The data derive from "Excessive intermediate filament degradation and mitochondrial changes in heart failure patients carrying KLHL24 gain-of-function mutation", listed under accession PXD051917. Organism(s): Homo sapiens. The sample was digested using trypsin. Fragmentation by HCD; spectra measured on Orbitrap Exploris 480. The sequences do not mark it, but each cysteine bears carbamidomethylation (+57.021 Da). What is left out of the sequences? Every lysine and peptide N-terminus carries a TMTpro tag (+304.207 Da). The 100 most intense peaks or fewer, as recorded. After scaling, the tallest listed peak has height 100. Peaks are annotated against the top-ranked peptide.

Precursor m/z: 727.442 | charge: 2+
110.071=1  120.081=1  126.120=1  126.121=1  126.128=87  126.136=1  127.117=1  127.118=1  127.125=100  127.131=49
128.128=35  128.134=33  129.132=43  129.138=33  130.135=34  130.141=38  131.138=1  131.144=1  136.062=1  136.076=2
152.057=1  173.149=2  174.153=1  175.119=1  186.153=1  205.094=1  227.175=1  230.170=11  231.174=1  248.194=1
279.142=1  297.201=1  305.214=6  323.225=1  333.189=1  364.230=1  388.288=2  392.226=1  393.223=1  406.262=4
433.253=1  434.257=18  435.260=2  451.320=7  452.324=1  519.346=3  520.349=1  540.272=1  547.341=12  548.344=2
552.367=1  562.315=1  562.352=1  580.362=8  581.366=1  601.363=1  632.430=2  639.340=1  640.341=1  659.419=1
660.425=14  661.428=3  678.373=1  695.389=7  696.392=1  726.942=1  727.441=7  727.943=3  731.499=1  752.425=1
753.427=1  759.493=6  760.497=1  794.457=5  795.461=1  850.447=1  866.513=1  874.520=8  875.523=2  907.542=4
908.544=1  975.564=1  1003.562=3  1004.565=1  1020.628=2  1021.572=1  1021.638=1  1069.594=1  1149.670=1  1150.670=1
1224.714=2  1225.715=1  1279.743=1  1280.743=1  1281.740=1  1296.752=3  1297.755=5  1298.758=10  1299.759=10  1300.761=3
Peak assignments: 451.320 y1 | 580.362 y2 | 695.389 y3 | 794.457 y4 | 907.542 y5 | 1020.628 y6 | 434.257 b1 | 547.341 b2 | 660.425 b3 | 759.493 b4 | 874.520 b5 | 1003.562 b6 | 562.352 y2-18 | 406.262 a1 | 519.346 a2 | 632.430 a3 | 731.499 a4 | 975.564 a6 | 727.441 p^2+ | 227.175 IL internal | 305.214 whole tag | 126.120 reporter | 126.121 reporter | 126.128 reporter | 126.136 reporter | 127.118 reporter | 127.125 reporter | 127.131 reporter | 128.128 reporter | 128.134 reporter | 129.132 reporter | 129.138 reporter | 130.135 reporter | 130.141 reporter | 131.138 reporter | 131.144 reporter | 435.260 b1 13C | 452.324 y1 13C | 520.349 a2 13C | 548.344 b2 13C | 581.366 y2 13C | 661.428 b3 13C | 696.392 y3 13C | 727.943 p^2+ 13C | 760.497 b4 13C | 795.461 y4 13C | 875.523 b5 13C | 908.544 y5 13C | 1004.565 b6 13C | 1021.638 y6 13C
Putative IDs:
1) EILVDEK - high
Formula: C53[13C]14H114N10[15N]4O20
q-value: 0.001
Source protein: Xin actin-binding repeat-containing protein 1 (XIRP1, Q702N8)
Taxon: Homo sapiens
Residues whose order the peaks leave open: none